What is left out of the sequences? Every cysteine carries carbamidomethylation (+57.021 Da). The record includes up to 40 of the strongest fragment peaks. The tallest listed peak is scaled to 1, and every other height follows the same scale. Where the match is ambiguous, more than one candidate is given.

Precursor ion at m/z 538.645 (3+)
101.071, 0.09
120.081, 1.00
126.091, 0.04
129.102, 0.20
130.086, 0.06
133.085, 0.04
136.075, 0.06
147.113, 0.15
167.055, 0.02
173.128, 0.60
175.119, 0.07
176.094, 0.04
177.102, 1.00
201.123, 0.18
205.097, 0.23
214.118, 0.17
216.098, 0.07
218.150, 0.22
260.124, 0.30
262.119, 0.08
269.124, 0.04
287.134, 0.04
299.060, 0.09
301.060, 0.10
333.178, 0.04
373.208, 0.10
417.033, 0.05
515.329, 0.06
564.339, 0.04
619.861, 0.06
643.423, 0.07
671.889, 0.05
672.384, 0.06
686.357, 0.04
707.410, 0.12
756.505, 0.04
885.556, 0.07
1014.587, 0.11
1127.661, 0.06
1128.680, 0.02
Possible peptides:
  SLASQLEEIKLQVR [0.99]
Molecular formula: C70H124N20O23 | Theoretical neutral mass: 1612.9148 Da | Protein match: Leucine zipper protein 1 (Luzp1, Q8R4U7) | Position in protein: 336-349 | Species: Mus musculus | Observed mass: 1612.913 Da | Order taken from the database: S1-L2, S4-Q5, L11-V13
Peak identities:
101.071, 0.09 (imm. Q)
120.081, 1.00 (?)
126.091, 0.04 (?)
129.102, 0.20 (?)
130.086, 0.06 (?)
133.085, 0.04 (?)
136.075, 0.06 (?)
147.113, 0.15 (?)
167.055, 0.02 (?)
173.128, 0.60 (a2)
175.119, 0.07 (y1)
176.094, 0.04 (?)
177.102, 1.00 (?)
201.123, 0.18 (b2)
205.097, 0.23 (?)
214.118, 0.17 (?)
216.098, 0.07 (?)
218.150, 0.22 (?)
260.124, 0.30 (?)
262.119, 0.08 (?)
269.124, 0.04 (internal ASQ-H2O)
287.134, 0.04 (internal ASQ)
299.060, 0.09 (?)
301.060, 0.10 (?)
333.178, 0.04 (?)
373.208, 0.10 (?)
417.033, 0.05 (?)
515.329, 0.06 (y4)
564.339, 0.04 (y9^2)
619.861, 0.06 (y10-NH3^2)
643.423, 0.07 (y5)
671.889, 0.05 (y11^2)
672.384, 0.06 (?)
686.357, 0.04 (?)
707.410, 0.12 (y12^2)
756.505, 0.04 (y6)
885.556, 0.07 (y7)
1014.587, 0.11 (y8)
1127.661, 0.06 (y9)
1128.680, 0.02 (?)

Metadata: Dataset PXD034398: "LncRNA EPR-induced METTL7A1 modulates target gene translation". Organism(s): Mus musculus. Anti-FLAG immunoaffinity purification from lysates of NMuMG cells stably expressing FLAG-METTL7A1 or empty vector; proteins analysed by LC-MS/MS on a Q Exactive. Proteolytic enzyme: trypsin. The spectra were recorded on Q Exactive.